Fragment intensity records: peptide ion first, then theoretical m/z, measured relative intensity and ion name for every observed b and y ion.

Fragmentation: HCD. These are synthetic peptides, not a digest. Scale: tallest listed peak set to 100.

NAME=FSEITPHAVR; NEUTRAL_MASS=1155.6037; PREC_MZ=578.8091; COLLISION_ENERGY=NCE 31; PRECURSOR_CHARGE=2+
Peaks
579.3362 (100) y(5)
680.3839 (59) y(6)
793.4679 (32) y(7)
922.5105 (24) y(8)
364.1503 (20) b(3)
1009.5425 (16) y(9)
235.1077 (14) b(2)
290.1717 (12) y(5)^2
505.2749 (11) y(9)^2
175.1190 (6) y(1)
345.2245 (6) y(3)
340.6956 (5) y(6)^2
461.7589 (5) y(8)^2
482.2834 (5) y(4)
477.2344 (4) b(4)
274.1874 (3) y(2)
397.2376 (3) y(7)^2
578.2820 (3) b(5)
END

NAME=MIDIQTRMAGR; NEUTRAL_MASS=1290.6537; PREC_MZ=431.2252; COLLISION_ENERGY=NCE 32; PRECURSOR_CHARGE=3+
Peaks
524.2719 (100) y(9)^2
580.8138 (48) y(10)^2
466.7584 (47) y(8)^2
175.1190 (7) y(1)
410.2163 (5) y(7)^2
245.1318 (4) b(2)
434.2180 (4) y(4)
232.1404 (2) y(2)
346.1870 (2) y(6)^2
303.1775 (1) y(3)
360.1588 (1) b(3)
END

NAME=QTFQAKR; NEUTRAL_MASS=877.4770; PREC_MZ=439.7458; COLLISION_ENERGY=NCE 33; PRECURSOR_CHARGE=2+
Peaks
649.3780 (100) y(5)
175.1190 (82) y(1)
374.2510 (78) y(3)
502.3096 (68) y(4)
750.4257 (31) y(6)
303.2139 (22) y(2)
325.1927 (14) y(5)^2
377.1819 (8) b(3)
230.1135 (7) b(2)
375.7165 (7) y(6)^2
251.6584 (3) y(4)^2
END

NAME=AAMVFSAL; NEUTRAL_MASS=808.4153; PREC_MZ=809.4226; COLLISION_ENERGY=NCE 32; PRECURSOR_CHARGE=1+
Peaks
274.1220 (100) b(3)
373.1904 (40) b(4)
203.1390 (16) y(2)
437.2395 (9) y(4)
520.2588 (5) b(5)
607.2908 (4) b(6)
132.1019 (3) y(1)
143.0815 (3) b(2)
678.3279 (2) b(7)
END

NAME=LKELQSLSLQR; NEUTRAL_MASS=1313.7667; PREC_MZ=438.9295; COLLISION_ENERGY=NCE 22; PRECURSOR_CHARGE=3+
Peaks
503.2936 (100) y(4)
699.4036 (21) b(6)
703.4097 (18) y(6)
416.2616 (17) y(3)
303.1775 (11) y(2)
616.3777 (9) y(5)
252.1505 (8) y(4)^2
350.2054 (7) b(6)^2
601.3486 (7) y(10)^2
306.6894 (5) b(5)^2
308.6925 (4) y(5)^2
612.3715 (4) b(5)
406.7475 (3) b(7)^2
450.2635 (3) b(8)^2
812.4876 (3) b(7)
175.1190 (2) y(1)
208.6344 (2) y(3)^2
242.1863 (2) b(2)
352.2085 (2) y(6)^2
371.2289 (2) b(3)
484.3130 (2) b(4)
899.5197 (1) b(8)
END

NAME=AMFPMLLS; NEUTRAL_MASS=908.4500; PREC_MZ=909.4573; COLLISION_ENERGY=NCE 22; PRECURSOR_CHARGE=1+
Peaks
560.3112 (100) y(5)
804.4147 (96) b(7)
691.3306 (83) b(6)
707.3796 (32) y(6)
578.2465 (15) b(5)
447.2061 (6) b(4)
350.1533 (4) b(3)
332.2180 (2) y(3)
203.0849 (1) b(2)
END